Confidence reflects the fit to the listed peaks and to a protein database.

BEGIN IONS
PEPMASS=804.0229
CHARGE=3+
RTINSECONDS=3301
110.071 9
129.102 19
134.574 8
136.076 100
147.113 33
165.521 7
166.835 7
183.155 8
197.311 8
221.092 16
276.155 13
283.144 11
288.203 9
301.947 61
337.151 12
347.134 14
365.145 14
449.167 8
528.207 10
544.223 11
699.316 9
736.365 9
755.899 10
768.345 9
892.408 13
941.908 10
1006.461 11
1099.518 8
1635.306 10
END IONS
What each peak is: 110.071 imm. H, 129.102 y1-H2O, 136.076 imm. Y, 147.113 y1, 221.092 b2, 276.155 y2, 337.151 a4, 347.134 b4-H2O, 365.145 b4, 528.207 b5, 768.345 y13^2, 892.408 y15^2, 1099.518 y9
Sequence: YGGSYVFTM[Oxidation]TTSSEHEQNVEK
Assignment confidence: highly likely
Explained intensity: 58% | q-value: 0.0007 | Measured neutral mass: 2409.047 Da | Residues whose order the peaks leave open: Y1-G2, G3-S4, F7-T8, M9-S12, S13-V19

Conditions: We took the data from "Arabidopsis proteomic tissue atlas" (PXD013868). The sample material stems from Arabidopsis thaliana. Recorded for this sample: strain: Columbia-0; genotype: wild type. Protease for the digest: trypsin. Mass spectrometer: Q Exactive HF. Fragmentation method: HCD.